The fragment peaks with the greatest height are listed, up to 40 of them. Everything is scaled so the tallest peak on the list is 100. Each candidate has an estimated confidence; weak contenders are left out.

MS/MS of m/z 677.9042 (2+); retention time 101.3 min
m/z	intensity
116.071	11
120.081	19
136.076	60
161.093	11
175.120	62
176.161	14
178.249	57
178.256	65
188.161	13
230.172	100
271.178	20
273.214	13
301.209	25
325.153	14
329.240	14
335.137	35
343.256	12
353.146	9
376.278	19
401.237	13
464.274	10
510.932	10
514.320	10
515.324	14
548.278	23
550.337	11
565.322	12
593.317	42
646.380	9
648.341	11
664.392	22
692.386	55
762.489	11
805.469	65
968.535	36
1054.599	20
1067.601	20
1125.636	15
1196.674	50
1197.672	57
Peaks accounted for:
136.076 imm. Y
175.120 y1
230.172 tag ion
271.178 y2-NH3
273.214 a1
301.209 b1
464.274 b2
550.337 y4
565.322 a3
593.317 b3
664.392 a4
692.386 b4
762.489 y6
805.469 b5
968.535 b6
1054.599 y8
1067.601 b7
Best match: [TMT6plex]-AYEVLYVIR
Probability: 99%
Also possible: none close
Molecular formula: C62[13C]4H104N13[15N]O16
Error: +5.8 ppm
Matched intensity: 54%
Bond coverage: 8 of 8
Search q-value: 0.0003
Order taken from the database: none

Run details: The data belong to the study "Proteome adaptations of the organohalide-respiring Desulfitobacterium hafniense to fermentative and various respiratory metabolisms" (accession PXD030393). Source organism: Desulfitobacterium hafniense DCB-2. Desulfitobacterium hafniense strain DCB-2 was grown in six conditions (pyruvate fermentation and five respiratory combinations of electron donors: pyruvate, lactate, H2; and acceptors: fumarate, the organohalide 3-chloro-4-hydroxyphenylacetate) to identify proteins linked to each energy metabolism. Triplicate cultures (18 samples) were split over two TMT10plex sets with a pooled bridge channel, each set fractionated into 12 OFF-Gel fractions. The sample: strain: DCB-2; material: cells; extract: OFF-Gel peptide fraction; fraction: 07. Protein cleavage by trypsin. Mass spectrometer: Orbitrap Fusion Lumos. Fragmentation method: HCD.